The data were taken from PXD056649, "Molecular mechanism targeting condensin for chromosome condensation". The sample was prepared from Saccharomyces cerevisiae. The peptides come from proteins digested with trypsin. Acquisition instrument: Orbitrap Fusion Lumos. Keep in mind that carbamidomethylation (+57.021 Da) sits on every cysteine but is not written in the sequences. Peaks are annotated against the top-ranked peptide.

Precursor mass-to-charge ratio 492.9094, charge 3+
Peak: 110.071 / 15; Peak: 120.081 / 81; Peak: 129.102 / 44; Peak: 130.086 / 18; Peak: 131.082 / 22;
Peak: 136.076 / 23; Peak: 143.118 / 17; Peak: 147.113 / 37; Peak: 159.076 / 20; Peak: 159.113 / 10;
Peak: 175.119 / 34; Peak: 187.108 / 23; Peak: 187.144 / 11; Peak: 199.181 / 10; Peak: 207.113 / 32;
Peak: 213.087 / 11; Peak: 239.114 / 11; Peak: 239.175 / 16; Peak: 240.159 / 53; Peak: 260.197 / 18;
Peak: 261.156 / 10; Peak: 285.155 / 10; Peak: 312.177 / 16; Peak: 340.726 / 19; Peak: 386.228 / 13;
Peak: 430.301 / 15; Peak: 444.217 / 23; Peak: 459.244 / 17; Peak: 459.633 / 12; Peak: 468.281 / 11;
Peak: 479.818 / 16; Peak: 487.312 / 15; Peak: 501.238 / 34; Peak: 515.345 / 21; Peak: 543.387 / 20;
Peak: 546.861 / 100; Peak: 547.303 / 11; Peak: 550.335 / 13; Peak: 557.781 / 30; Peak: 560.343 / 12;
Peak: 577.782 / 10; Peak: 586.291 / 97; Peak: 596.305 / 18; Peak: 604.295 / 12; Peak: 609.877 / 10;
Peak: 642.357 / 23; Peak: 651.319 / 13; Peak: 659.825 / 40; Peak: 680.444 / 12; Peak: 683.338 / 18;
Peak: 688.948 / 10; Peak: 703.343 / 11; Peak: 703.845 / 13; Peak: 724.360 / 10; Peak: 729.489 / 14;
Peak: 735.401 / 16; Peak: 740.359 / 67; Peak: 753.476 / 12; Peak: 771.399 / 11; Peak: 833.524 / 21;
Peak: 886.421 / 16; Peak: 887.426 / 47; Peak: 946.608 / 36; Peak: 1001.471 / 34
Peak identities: [(175.119, "y1 +R"), (312.177, "y2 +H"), (459.244, "y3 +F"), (596.305, "y4 +H"), (683.338, "y5 +S"), (740.359, "y6 +G"), (887.426, "y7 +F"), (444.217, "y7++"), (1001.471, "y8 +N"), (501.238, "y8++"), (557.781, "y9++ +L"), (586.291, "y10++ +G"), (659.825, "y11++ +F"), (703.343, "y12++ +S"), (159.076, "b2 +AS"), (577.782, "y10-NH3++"), (131.082, "a2"), (285.155, "internal GLN"), (110.071, "imm(H)"), (120.081, "imm(F)"), (703.845, "y12++ isotope")]
Leading candidate: ASFGLNFGSHFHR (0.99)
Elemental formula: C68H93N21O17; Precursor error: +0.4 ppm; Neutral mass: 1475.706 Da; Order taken from the database: none